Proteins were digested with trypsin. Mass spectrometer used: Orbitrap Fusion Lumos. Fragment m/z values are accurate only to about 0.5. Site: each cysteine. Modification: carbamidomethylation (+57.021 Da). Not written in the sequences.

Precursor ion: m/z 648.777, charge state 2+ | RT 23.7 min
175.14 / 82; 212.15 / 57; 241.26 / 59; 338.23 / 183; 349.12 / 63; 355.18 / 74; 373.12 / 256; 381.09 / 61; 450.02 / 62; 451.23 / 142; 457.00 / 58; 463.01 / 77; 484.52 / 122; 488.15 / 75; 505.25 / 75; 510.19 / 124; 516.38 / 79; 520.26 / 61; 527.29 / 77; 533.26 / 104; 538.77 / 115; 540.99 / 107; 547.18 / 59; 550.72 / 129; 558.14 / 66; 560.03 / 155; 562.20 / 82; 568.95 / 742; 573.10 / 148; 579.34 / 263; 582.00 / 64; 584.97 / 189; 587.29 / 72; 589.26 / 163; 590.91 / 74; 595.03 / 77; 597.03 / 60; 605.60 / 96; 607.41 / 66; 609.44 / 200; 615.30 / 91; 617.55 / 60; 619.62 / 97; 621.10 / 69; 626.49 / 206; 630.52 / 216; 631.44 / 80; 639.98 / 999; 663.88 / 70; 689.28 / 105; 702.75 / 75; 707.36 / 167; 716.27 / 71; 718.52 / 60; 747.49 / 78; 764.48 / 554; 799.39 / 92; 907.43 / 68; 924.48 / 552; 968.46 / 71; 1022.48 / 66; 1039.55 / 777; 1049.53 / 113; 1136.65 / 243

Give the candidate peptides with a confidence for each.
CPDCGQQIYR
Probability: 99%

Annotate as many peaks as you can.
639.98: parent-H2O^2+
1039.55: y8
568.95: y9^2+
764.48: y6
924.48: y7
579.34: y4
373.12: b3
1136.65: y9
338.23: y2
707.36: y5
560.03: y9-H2O^2+
451.23: y3
533.26: b4
175.14: y1
747.49: y6-NH3
505.25: a4
355.18: b3-H2O
907.43: y7-NH3
1022.48: y8-NH3
520.26: y8^2+

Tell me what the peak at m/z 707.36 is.
m/z 707.36: y5, the last 5 residues (QQIYR), charge 1+.

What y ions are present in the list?
y1, y2, y3, y4, y5, y6, y7, y8 and y9.

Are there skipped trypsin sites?
Missed sites: 0.